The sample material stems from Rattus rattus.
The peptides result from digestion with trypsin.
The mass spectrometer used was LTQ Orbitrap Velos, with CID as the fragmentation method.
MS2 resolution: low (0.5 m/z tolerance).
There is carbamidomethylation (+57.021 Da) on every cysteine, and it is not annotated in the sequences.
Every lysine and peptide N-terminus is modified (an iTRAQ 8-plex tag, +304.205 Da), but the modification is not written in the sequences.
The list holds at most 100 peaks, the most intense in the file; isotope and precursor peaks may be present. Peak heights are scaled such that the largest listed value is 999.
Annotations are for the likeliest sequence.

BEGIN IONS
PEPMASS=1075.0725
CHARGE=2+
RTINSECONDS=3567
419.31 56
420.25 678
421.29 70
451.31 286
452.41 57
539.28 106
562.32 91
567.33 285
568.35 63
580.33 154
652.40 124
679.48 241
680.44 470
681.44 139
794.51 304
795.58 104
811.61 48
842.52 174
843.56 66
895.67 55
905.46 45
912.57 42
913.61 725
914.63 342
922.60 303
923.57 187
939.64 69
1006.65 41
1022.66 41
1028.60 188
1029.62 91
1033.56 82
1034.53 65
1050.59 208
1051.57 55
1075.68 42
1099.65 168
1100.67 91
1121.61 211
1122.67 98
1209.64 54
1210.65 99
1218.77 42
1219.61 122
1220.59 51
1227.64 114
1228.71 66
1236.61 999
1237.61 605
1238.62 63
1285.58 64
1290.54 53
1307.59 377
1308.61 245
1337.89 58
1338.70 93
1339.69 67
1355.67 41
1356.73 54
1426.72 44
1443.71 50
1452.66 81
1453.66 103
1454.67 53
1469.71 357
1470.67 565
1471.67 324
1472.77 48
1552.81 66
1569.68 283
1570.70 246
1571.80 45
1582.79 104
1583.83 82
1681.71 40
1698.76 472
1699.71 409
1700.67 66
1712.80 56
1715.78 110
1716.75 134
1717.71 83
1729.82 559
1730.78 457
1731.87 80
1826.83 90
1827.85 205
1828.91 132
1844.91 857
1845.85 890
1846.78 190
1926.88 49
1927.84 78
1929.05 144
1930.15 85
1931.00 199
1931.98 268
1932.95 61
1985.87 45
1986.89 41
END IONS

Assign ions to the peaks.
451.31 → y1
580.33 → y2
679.48 → y3
842.52 → y4
913.61 → y5
1028.60 → y6
1099.65 → y7
1227.64 → y8
1355.67 → y9
1469.71 → y10
1582.79 → y11
1729.82 → y12
420.25 → b1
567.33 → b2
680.44 → b3
794.51 → b4
922.60 → b5
1050.59 → b6
1121.61 → b7
1236.61 → b8
1307.59 → b9
1470.67 → b10
1569.68 → b11
1698.76 → b12
562.32 → y2-H2O
1209.64 → y8-H2O
1210.65 → y8-NH3
1338.70 → y9-NH3
1712.80 → y12-NH3
905.46 → b5-NH3
1033.56 → b6-NH3
1218.77 → b8-H2O
1219.61 → b8-NH3
1290.54 → b9-NH3
1453.66 → b10-NH3
1552.81 → b11-NH3
1681.71 → b12-NH3
539.28 → a2
652.40 → a3
1452.66 → b10-H2O or y10-NH3
421.29 → b1 13C
452.41 → y1 13C
568.35 → b2 13C
681.44 → b3 13C
795.58 → b4 13C
843.56 → y4 13C
914.63 → y5 13C
923.57 → b5 13C
1029.62 → y6 13C
1034.53 → b6-NH3 13C
1051.57 → b6 13C
1100.67 → y7 13C
1122.67 → b7 13C
1220.59 → b8-NH3 13C
1228.71 → y8 13C
1237.61 → b8 13C
1308.61 → b9 13C
1339.69 → y9-NH3 13C
1454.67 → b10-NH3 13C
1471.67 → b10 13C
1570.70 → b11 13C
1583.83 → y11 13C
1699.71 → b12 13C
1730.78 → y12 13C

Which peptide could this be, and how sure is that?
DFINQQADAYVEK
Confidence: secure, 99%

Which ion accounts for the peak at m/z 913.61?
m/z 913.61, ion y5, the last 5 residues (AYVEK), charge 1+.